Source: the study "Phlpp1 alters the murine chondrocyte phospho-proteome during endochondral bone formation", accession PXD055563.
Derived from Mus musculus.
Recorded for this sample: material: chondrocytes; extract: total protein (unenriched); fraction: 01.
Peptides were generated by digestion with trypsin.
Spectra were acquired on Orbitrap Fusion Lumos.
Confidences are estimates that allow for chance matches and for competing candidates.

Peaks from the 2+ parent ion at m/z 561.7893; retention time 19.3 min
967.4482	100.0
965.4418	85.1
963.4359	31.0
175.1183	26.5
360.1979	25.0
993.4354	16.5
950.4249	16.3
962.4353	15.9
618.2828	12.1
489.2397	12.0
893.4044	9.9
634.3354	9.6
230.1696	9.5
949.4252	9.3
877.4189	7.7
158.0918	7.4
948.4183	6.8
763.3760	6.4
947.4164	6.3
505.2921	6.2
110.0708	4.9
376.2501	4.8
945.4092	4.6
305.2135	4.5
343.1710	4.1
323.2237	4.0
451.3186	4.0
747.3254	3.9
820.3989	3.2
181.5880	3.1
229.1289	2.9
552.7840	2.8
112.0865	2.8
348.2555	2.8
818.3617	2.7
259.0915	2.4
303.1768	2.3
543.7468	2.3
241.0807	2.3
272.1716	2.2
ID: (+304.21)-AEEEGGAR (99%)
Theoretical neutral mass: 1121.5638 Da
Precursor error: +0.3 ppm
Intensity explained: 30%
Source protein: Myosin-14 (Myh14, Q6URW6)
Organism: Mus musculus
Residues the ladder does not order: none
Labelled peaks:
175.1183,y1+
360.1979,y4+
618.2828,y6+
489.2397,y5+
634.3354,b3+
877.4189,b6+
158.0918,y1-NH3+
763.3760,b4+
505.2921,b2+
376.2501,b1+
305.2135,tag ion
343.1710,y4-NH3+
747.3254,y7+
820.3989,b5+
229.1289,y2-NH3+
552.7840,precursor-H2O++
112.0865,Imm-R-NH3
348.2555,a1+
303.1768,y3+